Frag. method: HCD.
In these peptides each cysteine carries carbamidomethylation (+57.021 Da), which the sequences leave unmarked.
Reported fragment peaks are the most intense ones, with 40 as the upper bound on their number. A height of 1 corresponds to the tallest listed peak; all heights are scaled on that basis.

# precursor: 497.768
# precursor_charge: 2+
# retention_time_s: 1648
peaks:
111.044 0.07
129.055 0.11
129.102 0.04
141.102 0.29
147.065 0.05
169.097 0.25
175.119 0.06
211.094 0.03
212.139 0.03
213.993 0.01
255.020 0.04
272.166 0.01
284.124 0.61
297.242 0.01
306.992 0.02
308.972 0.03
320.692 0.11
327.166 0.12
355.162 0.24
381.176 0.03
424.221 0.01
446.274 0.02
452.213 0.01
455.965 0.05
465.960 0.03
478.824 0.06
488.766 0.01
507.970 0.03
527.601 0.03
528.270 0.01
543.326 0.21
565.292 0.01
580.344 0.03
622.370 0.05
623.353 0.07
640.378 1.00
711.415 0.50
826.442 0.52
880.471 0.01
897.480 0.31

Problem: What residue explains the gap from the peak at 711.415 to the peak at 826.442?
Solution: Taking the difference yields 115.027, in agreement with aspartate (D), residue mass 115.027.

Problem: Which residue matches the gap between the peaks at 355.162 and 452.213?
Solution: For a gap of 97.051, the match is proline (P), with residue mass 97.053.

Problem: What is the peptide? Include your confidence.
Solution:
* PADAPPGTIR (0.99)

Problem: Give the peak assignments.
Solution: 141.102: a2+; 169.097: b2+; 175.119: y1+; 272.166: y5++; 284.124: b3+; 320.692: y6++; 327.166: a4+; 355.162: b4+; 381.176: int. DAPP; 424.221: a5+; 446.274: y4+; 452.213: b5+; 488.766: parent-H2O++; 543.326: y5+; 622.370: y6-H2O+; 623.353: y6-NH3+; 640.378: y6+; 711.415: y7+; 826.442: y8+; 897.480: y9+

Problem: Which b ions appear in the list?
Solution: b2, b3, b4 and b5.

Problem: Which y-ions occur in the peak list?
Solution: y1, y4, y5, y6, y7, y8 and y9.